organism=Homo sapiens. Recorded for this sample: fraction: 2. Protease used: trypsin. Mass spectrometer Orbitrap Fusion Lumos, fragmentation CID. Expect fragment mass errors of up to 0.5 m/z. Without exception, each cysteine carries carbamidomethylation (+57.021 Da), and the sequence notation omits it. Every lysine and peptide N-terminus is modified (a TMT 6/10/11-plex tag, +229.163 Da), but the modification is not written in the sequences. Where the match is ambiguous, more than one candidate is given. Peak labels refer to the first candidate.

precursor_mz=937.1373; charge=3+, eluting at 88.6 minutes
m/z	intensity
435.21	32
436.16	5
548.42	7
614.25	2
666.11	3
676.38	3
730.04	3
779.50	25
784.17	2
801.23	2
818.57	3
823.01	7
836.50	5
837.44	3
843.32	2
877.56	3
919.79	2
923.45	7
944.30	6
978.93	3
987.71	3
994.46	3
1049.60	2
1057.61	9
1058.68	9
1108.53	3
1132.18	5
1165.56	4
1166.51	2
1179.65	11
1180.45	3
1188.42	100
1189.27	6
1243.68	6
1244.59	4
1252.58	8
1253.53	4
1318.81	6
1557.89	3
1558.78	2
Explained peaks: 435.21: y3 +PYR, 548.42: y4 +L, 836.50: y6 +CQ, 923.45: y7 +S, 994.46: y8 +A, 1108.53: y9 +N, 1165.56: y10 +G, 1252.58: y11 +S, 1057.61: b8, 1243.68: b10 +GE, 730.04: b12 2+ +SQ, 1557.89: b13 +V, 779.50: b13 2+, 823.01: b14 2+ +S, 987.71: b18 2+, 1188.42: b21 2+ +CQL, 436.16: y3 isotope, 837.44: y6 isotope, 1166.51: y10 isotope, 1244.59: b10 isotope, 1253.53: y11 isotope, 1558.78: b13 isotope
Proposed peptides:
- LGIENSTLGESQVSGNASCQLPYR - 0.99
PTMs: only the fixed ones; Monoisotopic mass: 2808.3915 Da; Precursor error: -0.5 ppm; Intensity explained: 77%; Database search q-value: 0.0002; Organism: Homo sapiens; Precursor neutral mass: 2808.390 Da; Residues whose order the peaks leave open: L1-L8, G9-E10, S11-Q12, C19-Q20, P22-R24